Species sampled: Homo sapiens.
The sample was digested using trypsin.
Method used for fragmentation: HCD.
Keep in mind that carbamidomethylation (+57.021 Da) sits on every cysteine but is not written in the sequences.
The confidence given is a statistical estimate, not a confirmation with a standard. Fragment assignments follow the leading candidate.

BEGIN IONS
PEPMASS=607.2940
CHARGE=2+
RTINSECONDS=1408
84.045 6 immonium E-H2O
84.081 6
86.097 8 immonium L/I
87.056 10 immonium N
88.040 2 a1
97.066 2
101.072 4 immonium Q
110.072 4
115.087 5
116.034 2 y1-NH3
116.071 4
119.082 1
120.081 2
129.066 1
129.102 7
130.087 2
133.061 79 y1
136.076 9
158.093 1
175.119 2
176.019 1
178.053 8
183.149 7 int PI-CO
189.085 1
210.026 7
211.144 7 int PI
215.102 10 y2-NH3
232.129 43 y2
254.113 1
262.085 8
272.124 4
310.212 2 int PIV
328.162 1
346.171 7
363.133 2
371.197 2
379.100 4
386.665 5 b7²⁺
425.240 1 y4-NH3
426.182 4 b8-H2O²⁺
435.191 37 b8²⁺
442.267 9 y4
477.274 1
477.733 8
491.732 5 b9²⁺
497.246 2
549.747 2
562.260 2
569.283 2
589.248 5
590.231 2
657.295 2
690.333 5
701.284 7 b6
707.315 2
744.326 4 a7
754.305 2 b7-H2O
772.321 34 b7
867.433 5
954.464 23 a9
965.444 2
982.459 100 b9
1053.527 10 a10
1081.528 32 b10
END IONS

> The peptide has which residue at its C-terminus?
The residue is asparagine (N).

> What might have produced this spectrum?
DGQERDAPIVN
Estimated probability: 98%

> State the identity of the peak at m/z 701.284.
The identity of the m/z 701.284 peak is b6: the first 6 residues (DGQERD), charge 1+.

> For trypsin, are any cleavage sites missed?
Missed after R5; count 1.

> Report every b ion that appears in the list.
b6, b7, b8, b9 and b10.

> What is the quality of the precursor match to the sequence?
The error is 0.0 ppm, given a calculated m/z of 607.2940.